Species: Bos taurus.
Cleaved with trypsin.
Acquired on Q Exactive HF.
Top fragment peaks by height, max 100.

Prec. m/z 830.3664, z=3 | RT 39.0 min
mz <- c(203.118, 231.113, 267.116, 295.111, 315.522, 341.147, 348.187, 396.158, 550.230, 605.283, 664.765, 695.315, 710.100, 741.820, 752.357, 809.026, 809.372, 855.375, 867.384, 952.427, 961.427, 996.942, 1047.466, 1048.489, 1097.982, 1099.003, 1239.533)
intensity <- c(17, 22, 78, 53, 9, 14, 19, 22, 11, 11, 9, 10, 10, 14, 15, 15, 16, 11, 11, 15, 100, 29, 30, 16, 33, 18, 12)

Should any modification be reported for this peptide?
Yes: oxidation on M1.

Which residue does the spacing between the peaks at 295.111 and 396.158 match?
Between the peaks lies a gap of 101.047, matching threonine (T), for which the residue mass is 101.048.

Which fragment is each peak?
b2-CH4SO: 231.113
a2: 267.116
b2: 295.111
internal PDQ: 341.147
y3: 348.187
b3: 396.158
b5-H2O: 550.230
y5: 605.283
y12++: 741.820
y6: 752.357
precursor-CH4SO+++: 809.026
y14++: 855.375
y7: 867.384
y16-H2O++: 952.427
y16++: 961.427
y17++: 996.942
y18++: 1047.466
y19++: 1097.982

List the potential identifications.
{"M(ox)FTTAPDQVDKENEDFQESNK": "99%"}